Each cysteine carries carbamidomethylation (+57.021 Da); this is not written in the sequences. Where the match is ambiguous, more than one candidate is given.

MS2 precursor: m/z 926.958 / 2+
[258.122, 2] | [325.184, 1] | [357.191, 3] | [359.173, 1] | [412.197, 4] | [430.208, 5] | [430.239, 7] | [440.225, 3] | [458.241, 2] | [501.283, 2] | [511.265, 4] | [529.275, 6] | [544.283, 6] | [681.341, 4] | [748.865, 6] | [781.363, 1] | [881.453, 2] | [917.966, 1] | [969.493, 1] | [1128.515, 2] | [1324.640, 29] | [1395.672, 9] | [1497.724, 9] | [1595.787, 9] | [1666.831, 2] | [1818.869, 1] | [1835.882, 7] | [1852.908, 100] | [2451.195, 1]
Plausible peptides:
  WAVTAPVCSSIHNPTGR: almost certain, 99%
Mods: only the fixed ones; Theoretical neutral mass: 1851.9050 Da; Bond coverage: 10 of 16; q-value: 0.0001; From protein: Protein arginine N-methyltransferase 5 (Prmt5, Q8CIG8); Organism: Mus musculus; Observed mass: 1851.901 Da; Cleavage: one end was not made by the enzyme; Residues whose order the peaks leave open: P6-V7, C8-S9, S10-I11, P14-R17
Identified fragments: b2 258.122, b3 357.191, y4 430.239, b4-H2O 440.225, b4 458.241, a5 501.283, b5-H2O 511.265, b5 529.275, y5 544.283, y6 681.341, y14++ 748.865, y8 881.453, y10 1128.515, y12 1324.640, y13 1395.672, y15 1595.787, y16 1666.831, prec 1852.908

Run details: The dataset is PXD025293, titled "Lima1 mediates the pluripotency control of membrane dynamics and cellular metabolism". Origin (species): Mus musculus. Sample details: treatment: proximity-dependent biotinylation of Lima1 interactors; extract: anti-biotin antibody enrichment of biotinylated peptides. The proteins had been digested by trypsin. The instrument used was timsTOF Pro. Charge deconvolution was applied to those fragments whose charge was readable.